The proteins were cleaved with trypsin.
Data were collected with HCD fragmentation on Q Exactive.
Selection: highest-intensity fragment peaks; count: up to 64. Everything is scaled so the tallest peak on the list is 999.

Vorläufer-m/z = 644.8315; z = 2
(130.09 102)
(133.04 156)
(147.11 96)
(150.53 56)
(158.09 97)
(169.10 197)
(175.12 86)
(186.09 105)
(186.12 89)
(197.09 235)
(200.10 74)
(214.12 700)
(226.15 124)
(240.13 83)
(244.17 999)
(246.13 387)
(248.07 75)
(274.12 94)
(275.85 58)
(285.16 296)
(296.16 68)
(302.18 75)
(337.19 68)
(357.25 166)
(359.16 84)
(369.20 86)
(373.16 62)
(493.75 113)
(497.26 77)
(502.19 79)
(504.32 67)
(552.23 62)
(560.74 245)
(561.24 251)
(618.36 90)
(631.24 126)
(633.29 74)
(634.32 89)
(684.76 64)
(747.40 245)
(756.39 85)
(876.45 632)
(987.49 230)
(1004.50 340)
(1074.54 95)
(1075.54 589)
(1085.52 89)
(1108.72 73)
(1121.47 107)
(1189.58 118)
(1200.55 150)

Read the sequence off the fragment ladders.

The precursor ion at m/z 644.8315 carries charge 2+, so its neutral mass is 1287.648 Da.

y ions, from the C-terminus, starting at water plus a proton (19.018):
y1 147.11: +128.09 = K
y2 244.17: +97.06 = P
y3 357.25: +113.08 = L/I
y4 504.32: +147.07 = F
y5 618.36: +114.04 = N
y6 747.40: +129.04 = E
y7 876.45: +129.05 = E
y8 1004.50: +128.05 = Q
y9 1075.54: +71.04 = A
y10 1189.58: +114.04 = N
Beyond the last y ion, up to the whole peptide (MH+): 99.08 = V

From a start of one proton (1.007), the b ions read from the N-terminal end:
b2 214.12: +213.11 = a gap (could be G + R, or N + V, in either order)
b3 285.16: +71.04 = A

The match is VNAQEENFLPK (calculated mass 1287.646 Da). The ladders do not distinguish L from I.

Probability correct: 99%
Peak annotations: {"y1+ +K": 147.11, "y2+ +P": 244.17, "y3+ +L": 357.25, "y4+ +F": 504.32, "y5+ +N": 618.36, "y6+ +E": 747.40, "y7+ +E": 876.45, "y8+ +Q": 1004.50, "y9+ +A": 1075.54, "y10+ +N": 1189.58, "b2+ +VN": 214.12, "b3+ +A": 285.16, "y1-NH3+": 130.09, "y2-H2O+": 226.15, "y8-NH3+": 987.49, "y8-H2O++": 493.75, "b2-NH3+": 197.09, "a2+": 186.12, "NA-CO internal": 158.09, "NA internal": 186.09, "AQ internal": 200.10}